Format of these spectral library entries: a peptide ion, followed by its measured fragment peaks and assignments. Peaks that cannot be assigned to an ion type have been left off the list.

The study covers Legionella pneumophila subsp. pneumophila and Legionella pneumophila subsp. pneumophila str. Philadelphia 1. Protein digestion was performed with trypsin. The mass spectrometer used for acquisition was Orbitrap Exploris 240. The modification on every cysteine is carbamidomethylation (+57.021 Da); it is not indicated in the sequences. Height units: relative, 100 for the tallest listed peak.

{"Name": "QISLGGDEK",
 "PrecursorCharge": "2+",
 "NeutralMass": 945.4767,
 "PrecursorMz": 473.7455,
 "peaks": [[129.10,32,"y1-H2O"],[130.09,17,"y1-NH3"],[143.12,5,"int(LG-CO)"],[147.11,25,"y1"],[171.11,7,"int(LG)"],[173.13,39,"int(IS-CO)"],[201.12,12,"int(IS)"],[214.15,48,"a2"],[224.14,14,"b2-H2O"],[225.12,6,"b2-NH3"],[230.08,10,"int(GGD)"],[242.15,7,"b2"],[245.08,5,"int(DE)"],[258.14,42,"y2-H2O"],[276.15,40,"y2"],[311.17,12,"b3-H2O"],[312.16,8,"b3-NH3"],[344.17,11,"y7-H2O^2"],[359.12,5,"int(GGDE)"],[391.18,5,"y3"],[424.25,3,"b4-H2O"],[430.19,4,"y4-H2O"],[448.20,16,"y4"],[464.74,26,"p-H2O^2"],[487.21,5,"y5-H2O"],[505.23,100,"y5"],[538.30,3,"b6-H2O"],[618.31,25,"y6"],[653.32,27,"b7-H2O"],[687.34,5,"y7-H2O"],[705.34,71,"y7"],[782.37,5,"b8-H2O"],[818.42,10,"y8"]]}
Estimated confidence: 0.99